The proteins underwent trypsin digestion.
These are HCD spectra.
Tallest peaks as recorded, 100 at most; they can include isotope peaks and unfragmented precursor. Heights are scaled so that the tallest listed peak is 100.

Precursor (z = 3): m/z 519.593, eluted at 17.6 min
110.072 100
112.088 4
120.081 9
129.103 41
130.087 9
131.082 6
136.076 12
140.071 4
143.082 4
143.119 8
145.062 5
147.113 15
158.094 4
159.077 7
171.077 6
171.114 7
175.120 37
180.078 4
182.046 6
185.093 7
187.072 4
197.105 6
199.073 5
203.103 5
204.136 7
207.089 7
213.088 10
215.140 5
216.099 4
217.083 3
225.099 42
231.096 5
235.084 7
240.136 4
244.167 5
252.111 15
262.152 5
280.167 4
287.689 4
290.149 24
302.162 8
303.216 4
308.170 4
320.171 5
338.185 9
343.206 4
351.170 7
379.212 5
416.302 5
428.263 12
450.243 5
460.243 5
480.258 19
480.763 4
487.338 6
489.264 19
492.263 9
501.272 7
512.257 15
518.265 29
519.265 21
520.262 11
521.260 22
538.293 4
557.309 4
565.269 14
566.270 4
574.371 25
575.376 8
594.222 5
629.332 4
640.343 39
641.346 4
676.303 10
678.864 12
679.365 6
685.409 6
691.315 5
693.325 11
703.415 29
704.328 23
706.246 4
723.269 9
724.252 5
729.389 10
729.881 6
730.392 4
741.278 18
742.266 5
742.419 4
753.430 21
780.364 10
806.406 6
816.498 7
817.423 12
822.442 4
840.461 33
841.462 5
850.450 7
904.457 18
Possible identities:
1. NHTGDSEIESALKR (almost certain)
Elemental formula: C63H105N21O25
Calculated mass: 1555.7590 Da
Matched intensity: 27%
Cleavages seen: 8 of 13
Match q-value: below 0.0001
Neutral mass: 1555.757 Da
Residues the ladder does not order: N1-H2, T3-E7
Fragment annotation: 175.12 [y1], 303.22 [y2], 416.30 [y3], 487.34 [y4], 574.37 [y5], 287.69 [y5++], 703.42 [y6], 816.50 [y7], 252.11 [b2], 741.28 [b7], 158.09 [y1-NH3], 685.41 [y6-H2O], 343.21 [y6-H2O++], 235.08 [b2-NH3], 723.27 [b7-H2O], 724.25 [b7-NH3], 110.07 [H immonium], 112.09 [R-NH3 immonium], 575.38 [y5 M+1]
Probable co-eluting peptide: ETLQDVM[Oxidation]GK, charge 2, m/z 518.75; its peaks: 147.11 [y1], 204.14 [y2], 351.17 [y3], 450.24 [y4], 565.27 [y5], 693.33 [y6]